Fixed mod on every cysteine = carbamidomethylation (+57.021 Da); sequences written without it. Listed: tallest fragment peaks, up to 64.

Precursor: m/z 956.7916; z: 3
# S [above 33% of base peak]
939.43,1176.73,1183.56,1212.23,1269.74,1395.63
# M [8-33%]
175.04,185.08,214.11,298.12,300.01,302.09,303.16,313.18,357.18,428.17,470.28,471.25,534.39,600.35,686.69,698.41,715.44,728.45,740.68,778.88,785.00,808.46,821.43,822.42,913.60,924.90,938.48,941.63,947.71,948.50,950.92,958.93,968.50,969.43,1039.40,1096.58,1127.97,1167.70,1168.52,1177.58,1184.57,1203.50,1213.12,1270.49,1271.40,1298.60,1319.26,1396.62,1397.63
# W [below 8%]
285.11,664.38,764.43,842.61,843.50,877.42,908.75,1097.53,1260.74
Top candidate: GSSVDAPPR[Label:13C(6)15N(4)]PCHTTPDSQFGTEHVLR[Label:13C(6)15N(4)] (secure)
Mods: a heavy SILAC label on R9 and a heavy SILAC label on R26; Calculated mass: 2867.3524 Da; Explained intensity: 65%; Source protein: Extended synaptotagmin-1 (ESYT1, Q9BSJ8); Position in protein: 625-650; Species: Homo sapiens; Precursor neutral mass: 2867.353 Da; Order not fixed by the main ion series: G1-S2, P8-R9, P10-T13, T21-E22, H23-V24
Peak assignments: 185.08 (y1), 298.12 (y2), 534.39 (y4), 764.43 (y6), 821.43 (y7), 968.50 (y8), 1096.58 (y9), 1183.56 (y10), 1298.60 (y11), 1395.63 (y12), 698.41 (y12(2+)), 1127.97 (y19(2+)), 1176.73 (y20(2+)), 785.00 (y20(3+)), 1212.23 (y21(2+)), 1269.74 (y22(2+)), 1319.26 (y23(2+)), 908.75 (y24(3+)), 877.42 (b9), 686.69 (b13(2+)), 1260.74 (y22-H2O(2+)), 214.11 (b3-H2O), 313.18 (b4-H2O), 428.17 (b5-H2O), 728.45 (b14-H2O(2+)), 939.43 (y16-NH3(2+) or y16-H2O(2+)), 1167.70 (y20-H2O(2+) or b22(2+)), 822.42 (y7 M+1), 969.43 (y8 M+1), 1097.53 (y9 M+1), 1184.57 (y10 M+1), 1396.62 (y12 M+1)

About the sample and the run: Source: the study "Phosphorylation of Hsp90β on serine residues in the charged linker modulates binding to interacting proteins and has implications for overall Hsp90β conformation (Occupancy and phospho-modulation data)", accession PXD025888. Sampled organism(s): Homo sapiens. Run on Orbitrap Fusion. Expect fragment mass errors of up to 0.5 m/z.